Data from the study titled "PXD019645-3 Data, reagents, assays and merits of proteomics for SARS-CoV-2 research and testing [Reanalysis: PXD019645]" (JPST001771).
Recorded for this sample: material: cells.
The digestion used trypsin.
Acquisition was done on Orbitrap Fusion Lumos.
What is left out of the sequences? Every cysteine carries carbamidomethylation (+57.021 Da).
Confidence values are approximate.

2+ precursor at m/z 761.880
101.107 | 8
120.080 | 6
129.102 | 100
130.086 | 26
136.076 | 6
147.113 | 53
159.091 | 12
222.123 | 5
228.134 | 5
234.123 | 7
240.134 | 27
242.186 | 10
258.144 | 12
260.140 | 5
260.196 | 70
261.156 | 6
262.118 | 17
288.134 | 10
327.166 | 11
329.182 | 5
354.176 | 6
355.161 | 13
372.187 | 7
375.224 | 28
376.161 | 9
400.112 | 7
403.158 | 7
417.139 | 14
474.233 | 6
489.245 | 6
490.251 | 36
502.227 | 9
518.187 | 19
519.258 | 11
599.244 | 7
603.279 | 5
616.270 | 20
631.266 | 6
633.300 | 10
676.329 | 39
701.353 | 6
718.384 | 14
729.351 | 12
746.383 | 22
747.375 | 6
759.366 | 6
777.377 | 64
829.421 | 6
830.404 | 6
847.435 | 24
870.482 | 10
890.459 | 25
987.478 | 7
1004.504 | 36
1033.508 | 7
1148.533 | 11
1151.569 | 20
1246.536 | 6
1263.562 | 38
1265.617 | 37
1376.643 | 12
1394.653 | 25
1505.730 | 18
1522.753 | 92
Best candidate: KENFNITWDDLK (0.99)
Modifications: none | Chemical formula: C69H103N17O22 | Explained intensity: 92% | Bond coverage: 11 of 11 | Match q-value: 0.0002 | Measured neutral mass: 1521.745 Da | Order taken from the database: none
Peak identities: 129.102 -> y1-H2O+; 1522.753 -> precursor+; 260.196 -> y2+; 777.377 -> y6+; 147.113 -> y1+; 676.329 -> y5+; 1263.562 -> b10+; 1265.617 -> y10+; 490.251 -> y4+; 1004.504 -> y8+; 375.224 -> y3+; 240.134 -> b2-H2O+; 130.086 -> y1-NH3+; 1394.653 -> y11+; 890.459 -> y7+; 847.435 -> b7+; 746.383 -> b6+; 616.270 -> b5-NH3+; 1151.569 -> y9+; 518.187 -> internal TWDD; 262.118 -> internal NF; 718.384 -> a6+; 417.139 -> internal WDD; 355.161 -> b3-NH3+; 159.091 -> imm W; 258.144 -> b2+; 729.351 -> b6-NH3+; 1376.643 -> b11+; 519.258 -> b4+; 1148.533 -> b9+; 242.186 -> y2-H2O+; 288.134 -> internal TW; 633.300 -> b5+; 502.227 -> b4-NH3+; 376.161 -> internal NFN; 101.107 -> a1+; 987.478 -> y8-NH3+; 372.187 -> b3+; 234.123 -> internal NF-CO; 1033.508 -> b8+; 403.158 -> internal TWD; 830.404 -> b7-NH3+; 489.245 -> internal NFNI; 1246.536 -> b10-NH3+; 829.421 -> b7-H2O+; 120.080 -> imm F; 759.366 -> y6-H2O+; 354.176 -> b3-H2O+; 260.140 -> internal TW-CO; 228.134 -> internal NI; 329.182 -> internal NIT